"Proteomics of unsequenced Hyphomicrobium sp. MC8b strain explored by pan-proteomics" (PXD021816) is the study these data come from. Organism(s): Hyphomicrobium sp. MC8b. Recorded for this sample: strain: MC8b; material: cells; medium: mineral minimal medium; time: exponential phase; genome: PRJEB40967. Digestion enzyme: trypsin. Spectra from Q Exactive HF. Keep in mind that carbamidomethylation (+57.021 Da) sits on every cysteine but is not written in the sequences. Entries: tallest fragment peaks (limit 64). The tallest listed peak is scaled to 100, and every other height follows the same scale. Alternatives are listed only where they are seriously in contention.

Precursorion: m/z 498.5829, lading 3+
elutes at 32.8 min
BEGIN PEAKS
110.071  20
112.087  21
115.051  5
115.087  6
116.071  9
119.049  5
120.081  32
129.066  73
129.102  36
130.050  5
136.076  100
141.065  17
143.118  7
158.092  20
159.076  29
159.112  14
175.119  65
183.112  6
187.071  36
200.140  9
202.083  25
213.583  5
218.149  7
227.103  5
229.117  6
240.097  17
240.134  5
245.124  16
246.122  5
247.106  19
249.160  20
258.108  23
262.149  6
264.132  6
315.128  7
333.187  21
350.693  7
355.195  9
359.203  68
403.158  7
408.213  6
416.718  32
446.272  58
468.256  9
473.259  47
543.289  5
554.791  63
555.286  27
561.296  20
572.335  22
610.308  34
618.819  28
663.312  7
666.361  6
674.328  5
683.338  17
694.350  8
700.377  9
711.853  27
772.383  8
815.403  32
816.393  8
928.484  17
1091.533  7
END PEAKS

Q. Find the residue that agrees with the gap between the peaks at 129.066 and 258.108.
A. The residue matching the gap of 129.042 is glutamate (E), residue mass 129.043.

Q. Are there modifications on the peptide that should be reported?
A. Nope.

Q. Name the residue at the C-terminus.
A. R = arginine.

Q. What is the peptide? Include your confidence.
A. AGEQYIDRDLASR [confident]

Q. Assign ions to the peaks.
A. 175.12 [y1] | 262.15 [y2] | 333.19 [y3] | 446.27 [y4] | 561.30 [y5] | 359.20 [y6 2+] | 416.72 [y7 2+] | 473.26 [y8 2+] | 554.79 [y9 2+] | 618.82 [y10 2+] | 683.34 [y11 2+] | 711.85 [y12 2+] | 129.07 [b2] | 258.11 [b3] | 158.09 [y1-NH3] | 245.12 [y2-NH3] | 543.29 [y5-H2O] | 700.38 [y6-NH3] | 350.69 [y6-NH3 2+] | 815.40 [y7-NH3] | 928.48 [y8-NH3] | 610.31 [y10-NH3 2+] | 240.10 [b3-H2O] | 141.07 [AS-H2O internal] | 159.08 [AS internal] | 187.07 [GE internal] | 229.12 [ID internal] | 315.13 [GEQ internal] | 112.09 [immonium R-NH3] | 136.08 [immonium Y]

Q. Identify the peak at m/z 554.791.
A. The ion y9 2+ accounts for m/z 554.791: the last 9 residues (YIDRDLASR), charge 2+.

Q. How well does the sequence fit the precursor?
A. m/z (calc) = 498.5829; error = -0.1 ppm.

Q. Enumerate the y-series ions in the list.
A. y1, y2, y3, y4, y5, y6, y7, y8, y9, y10, y11 and y12.